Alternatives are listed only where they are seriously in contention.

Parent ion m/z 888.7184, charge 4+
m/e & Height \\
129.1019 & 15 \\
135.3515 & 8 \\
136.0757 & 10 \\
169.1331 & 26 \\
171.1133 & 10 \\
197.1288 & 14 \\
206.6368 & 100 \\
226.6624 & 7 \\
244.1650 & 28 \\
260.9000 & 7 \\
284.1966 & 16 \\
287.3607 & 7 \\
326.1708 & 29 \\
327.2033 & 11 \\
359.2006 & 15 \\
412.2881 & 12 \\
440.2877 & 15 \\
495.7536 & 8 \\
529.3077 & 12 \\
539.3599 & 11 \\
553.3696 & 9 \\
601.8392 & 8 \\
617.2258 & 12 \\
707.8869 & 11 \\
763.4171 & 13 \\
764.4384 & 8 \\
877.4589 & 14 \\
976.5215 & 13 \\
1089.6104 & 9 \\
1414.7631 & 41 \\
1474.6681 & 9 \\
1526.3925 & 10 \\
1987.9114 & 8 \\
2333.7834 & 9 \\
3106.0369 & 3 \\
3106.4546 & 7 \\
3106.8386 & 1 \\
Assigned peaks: 359.2006 is y3, 529.3077 is y5, 763.4171 is y7, 877.4589 is y8, 976.5215 is y9, 1089.6104 is y10, 601.8392 is y11++, 1414.7631 is y13, 707.8869 is y13++, 327.2033 is b4, 440.2877 is b5, 553.3696 is b6, 129.1019 is a2, 412.2881 is a5, 284.1966 is int(IGL), 326.1708 is int(PDL)
Proposed peptides:
1) GVIGLIVPQEDM[+15.9949]PWTESGIVPDLIVNPHGIPSR - 0.90
Modified residues: oxidation on M12; Chemical formula: C160H255N41O48S; Cleavages seen: 11 of 32; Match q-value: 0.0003; Protein: DNA-directed RNA polymerase subunit beta (PF1564, Q8U0M3); Protein positions: 884-916; Protein's organism: Pyrococcus furiosus

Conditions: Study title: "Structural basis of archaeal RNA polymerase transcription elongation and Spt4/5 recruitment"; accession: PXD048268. The sample originates from Pyrococcus furiosus. Conditions of this sample: material: His-tag affinity eluate from cell lysate; genotype: His-tagged rpoD (RNA polymerase subunit D); treatment: pulldown bait: His-tagged RNA polymerase; time: 12 hours growth; medium: half-strength SME with yeast extract, peptone, pyruvate; setting: 95 °C, anaerobic. Protein digestion was performed with trypsin. Spectrometer: Q Exactive HF.